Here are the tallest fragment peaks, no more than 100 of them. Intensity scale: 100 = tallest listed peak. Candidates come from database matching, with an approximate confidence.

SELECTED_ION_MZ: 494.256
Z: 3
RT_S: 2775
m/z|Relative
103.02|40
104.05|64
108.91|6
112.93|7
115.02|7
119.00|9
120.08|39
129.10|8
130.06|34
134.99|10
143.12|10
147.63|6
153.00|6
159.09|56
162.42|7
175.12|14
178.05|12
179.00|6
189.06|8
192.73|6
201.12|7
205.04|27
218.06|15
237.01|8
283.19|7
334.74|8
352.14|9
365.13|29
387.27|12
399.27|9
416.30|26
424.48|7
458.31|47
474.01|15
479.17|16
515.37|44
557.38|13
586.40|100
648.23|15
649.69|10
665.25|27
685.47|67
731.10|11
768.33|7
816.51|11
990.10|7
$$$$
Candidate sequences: {"C[Carbamidomethyl]GFNWMVAVLRK": 0.99}
PTMs: carbamidomethylation on C1; Formula: C67H105N19O15S2; Calculated mass: 1479.7479 Da; Intensity explained: 58%; Bonds covered: 8 of 11; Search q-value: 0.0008; Measured neutral mass: 1479.746 Da
Peaks accounted for: [(104.05, "imm. M"), (120.08, "imm. F"), (129.10, "y_1-H2O"), (159.09, "imm. W"), (218.06, "b_2"), (365.13, "b_3"), (399.27, "y_3-NH3"), (416.30, "y_3"), (479.17, "b_4"), (515.37, "y_4"), (586.40, "y_5"), (648.23, "b_5-NH3"), (665.25, "b_5"), (685.47, "y_6"), (816.51, "y_7")]

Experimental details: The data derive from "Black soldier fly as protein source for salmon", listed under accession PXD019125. The analysed material came from Salmo salar. Protein digestion was performed with trypsin. Instrument = Q Exactive; fragmentation = HCD.